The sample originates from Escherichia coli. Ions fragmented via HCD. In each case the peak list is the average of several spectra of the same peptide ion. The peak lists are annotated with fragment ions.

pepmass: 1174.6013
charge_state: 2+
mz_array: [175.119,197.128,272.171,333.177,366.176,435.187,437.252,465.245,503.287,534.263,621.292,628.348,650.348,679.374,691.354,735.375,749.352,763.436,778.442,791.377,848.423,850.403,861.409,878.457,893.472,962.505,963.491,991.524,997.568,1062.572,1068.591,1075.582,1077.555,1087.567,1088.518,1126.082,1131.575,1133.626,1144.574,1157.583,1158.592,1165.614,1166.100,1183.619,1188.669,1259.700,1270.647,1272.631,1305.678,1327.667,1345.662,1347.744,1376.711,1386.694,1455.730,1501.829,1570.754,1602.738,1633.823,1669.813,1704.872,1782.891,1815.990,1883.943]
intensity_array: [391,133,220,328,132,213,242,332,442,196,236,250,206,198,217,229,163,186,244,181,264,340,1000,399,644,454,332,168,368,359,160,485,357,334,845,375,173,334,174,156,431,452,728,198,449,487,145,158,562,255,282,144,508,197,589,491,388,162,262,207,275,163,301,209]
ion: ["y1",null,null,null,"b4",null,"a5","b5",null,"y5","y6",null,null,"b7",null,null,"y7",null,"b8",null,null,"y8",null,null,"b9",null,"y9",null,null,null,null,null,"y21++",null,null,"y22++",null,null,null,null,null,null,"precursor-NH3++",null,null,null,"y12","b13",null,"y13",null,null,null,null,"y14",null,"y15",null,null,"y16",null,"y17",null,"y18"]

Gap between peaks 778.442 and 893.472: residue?
Delta = 115.030; match: aspartate (D) (residue mass 115.027).

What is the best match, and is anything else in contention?
- PPGNVTLVDQGGHLLTQSNTSGR	99%

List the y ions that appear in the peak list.
y1, y5, y6, y7, y8, y9, y12, y13, y14, y15, y16, y17, y18, y21 and y22.

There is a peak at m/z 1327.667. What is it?
Peak at m/z 1327.667, assigned y13: the last 13 residues (GGHLLTQSNTSGR), charge 1+.

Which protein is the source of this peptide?
Flagellar M-ring protein (fliF, P25798), residues 203 to 225.